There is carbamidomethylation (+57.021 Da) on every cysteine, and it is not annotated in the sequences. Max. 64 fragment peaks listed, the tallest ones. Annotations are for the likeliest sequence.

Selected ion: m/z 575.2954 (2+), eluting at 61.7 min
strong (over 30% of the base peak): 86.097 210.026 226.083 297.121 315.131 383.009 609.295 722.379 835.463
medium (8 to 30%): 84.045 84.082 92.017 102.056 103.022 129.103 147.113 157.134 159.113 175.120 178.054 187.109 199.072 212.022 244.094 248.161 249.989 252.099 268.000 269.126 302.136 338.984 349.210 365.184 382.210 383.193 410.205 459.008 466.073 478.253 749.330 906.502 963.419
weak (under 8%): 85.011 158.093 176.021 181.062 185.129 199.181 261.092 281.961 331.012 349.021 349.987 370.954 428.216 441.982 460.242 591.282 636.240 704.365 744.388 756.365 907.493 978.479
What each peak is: {"y6": 722.379, "y5": 609.295, "immonium L/I": 86.097, "b3-H2O": 297.121, "b2-H2O": 226.083, "b3": 315.131, "y7": 835.463, "y8": 906.502, "b2": 244.094, "y3": 349.210, "y4": 478.253, "b4-H2O": 410.205, "immonium E-H2O": 84.045, "a1": 102.056, "y2": 248.161, "y1": 147.113, "y1-H2O": 129.103, "immonium K-NH3": 84.082, "internal-AL-CO": 157.134, "y5-H2O": 591.282, "y6-H2O": 704.365, "b4": 428.216, "y4-H2O": 460.242, "internal-ME": 261.092, "internal-AL": 185.129}
Best candidate: ENALIMETTK, probability 0.99
Modified residues: none | Formula: C48H84N12O18S | Explained intensity: 57% | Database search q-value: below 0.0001 | Observed mass: 1148.576 Da | Residues whose order the peaks leave open: E1-N2

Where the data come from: The peptides result from digestion with trypsin. Data were collected on Q Exactive.